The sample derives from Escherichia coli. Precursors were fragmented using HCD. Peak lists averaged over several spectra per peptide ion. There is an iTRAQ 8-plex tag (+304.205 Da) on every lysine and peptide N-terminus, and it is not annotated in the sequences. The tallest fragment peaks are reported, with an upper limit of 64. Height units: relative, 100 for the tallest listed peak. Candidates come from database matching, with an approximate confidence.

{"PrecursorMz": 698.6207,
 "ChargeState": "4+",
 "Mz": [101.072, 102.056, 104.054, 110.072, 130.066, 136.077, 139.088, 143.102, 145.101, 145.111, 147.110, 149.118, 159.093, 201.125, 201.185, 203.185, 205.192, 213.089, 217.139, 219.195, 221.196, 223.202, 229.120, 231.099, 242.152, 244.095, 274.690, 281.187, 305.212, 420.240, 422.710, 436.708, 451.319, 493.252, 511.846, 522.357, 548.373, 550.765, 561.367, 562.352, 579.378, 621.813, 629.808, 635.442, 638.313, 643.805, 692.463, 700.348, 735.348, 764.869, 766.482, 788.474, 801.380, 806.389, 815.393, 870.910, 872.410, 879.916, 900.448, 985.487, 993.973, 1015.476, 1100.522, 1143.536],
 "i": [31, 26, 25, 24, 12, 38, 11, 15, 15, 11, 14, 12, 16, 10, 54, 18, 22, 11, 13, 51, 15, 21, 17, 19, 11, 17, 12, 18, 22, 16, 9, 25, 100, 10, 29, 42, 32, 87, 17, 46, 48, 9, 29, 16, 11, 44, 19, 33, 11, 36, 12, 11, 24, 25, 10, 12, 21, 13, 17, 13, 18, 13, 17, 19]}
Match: DEEGHIDWLETELDLIQK [0.99]
Modified residues: only the fixed ones
Chemical formula: C110[13C]14H195N29[15N]2O41
Calculated monoisotopic mass: 2790.4537 Da
Protein: Bacterioferritin (bfr, P0ABD3)
Residues: 126-143
Taxon: Escherichia coli
Order not shown by the fragments: E2-G4, L13-D14
Annotated peaks:
* 101.07 = Imm-Q
* 102.06 = Imm-E
* 110.07 = Imm-H
* 159.09 = Imm-W
* 201.13 = int ID-CO
* 213.09 = int ET-H2O
* 229.12 = int ID
* 231.10 = int ET
* 242.15 = int IQ
* 305.21 = cleaved tag
* 420.24 = b1
* 436.71 = b5 2+
* 451.32 = y1
* 493.25 = b6 2+
* 550.77 = b7 2+
* 561.37 = y2-H2O
* 562.35 = y2-NH3
* 579.38 = y2
* 643.81 = b8 2+
* 692.46 = y3
* 700.35 = b9 2+
* 735.35 = b4
* 764.87 = b10 2+
* 806.39 = b11-H2O 2+
* 815.39 = b11 2+
* 870.91 = b12-H2O 2+
* 872.41 = b5
* 879.92 = b12 2+
* 985.49 = b6
* 993.97 = b14 2+
* 1100.52 = b7